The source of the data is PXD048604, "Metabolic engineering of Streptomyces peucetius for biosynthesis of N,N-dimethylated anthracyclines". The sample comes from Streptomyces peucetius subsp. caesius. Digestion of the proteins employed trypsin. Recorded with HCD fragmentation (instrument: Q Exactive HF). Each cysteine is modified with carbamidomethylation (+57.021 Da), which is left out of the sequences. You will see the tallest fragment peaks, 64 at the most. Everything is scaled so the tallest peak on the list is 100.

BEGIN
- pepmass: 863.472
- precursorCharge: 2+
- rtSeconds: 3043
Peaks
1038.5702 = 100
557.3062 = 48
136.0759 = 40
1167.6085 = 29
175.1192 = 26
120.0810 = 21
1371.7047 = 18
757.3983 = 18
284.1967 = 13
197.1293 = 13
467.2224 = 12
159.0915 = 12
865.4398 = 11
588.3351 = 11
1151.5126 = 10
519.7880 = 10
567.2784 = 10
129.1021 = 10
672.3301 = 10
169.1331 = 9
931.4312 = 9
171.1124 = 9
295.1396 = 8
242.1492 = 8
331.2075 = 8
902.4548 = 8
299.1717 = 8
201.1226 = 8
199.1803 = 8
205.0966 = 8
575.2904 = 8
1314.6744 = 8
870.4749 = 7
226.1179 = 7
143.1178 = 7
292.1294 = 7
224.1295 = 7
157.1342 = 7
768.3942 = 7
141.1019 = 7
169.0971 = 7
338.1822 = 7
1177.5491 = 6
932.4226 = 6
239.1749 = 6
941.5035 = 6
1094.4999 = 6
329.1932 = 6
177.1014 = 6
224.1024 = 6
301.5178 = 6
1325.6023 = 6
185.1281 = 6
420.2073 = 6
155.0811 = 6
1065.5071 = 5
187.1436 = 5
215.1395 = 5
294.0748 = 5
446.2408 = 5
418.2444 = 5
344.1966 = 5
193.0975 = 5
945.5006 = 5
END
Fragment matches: 120.08 F immonium | 143.12 a2 | 171.11 b2 | 175.12 y1 | 242.15 int. GLA | 284.20 b3 | 299.17 int. GLAG | 519.79 y10 2+ | 757.40 y7 | 870.47 y8 | 941.50 y9 | 1038.57 y10 | 1167.61 y11 | 1314.67 y12 | 1371.70 y13
Leading candidate: LGLAGFEPAISSGHLTR
Confidence: 99%
Mods: none
Formula: C77H124N22O23
Calculated monoisotopic mass: 1724.9210 Da
Matched intensity: 40%
Backbone bonds with an ion: 10 of 16
Measured neutral mass: 1724.929 Da
Stretches of unproven order: L1-G2, S11-T16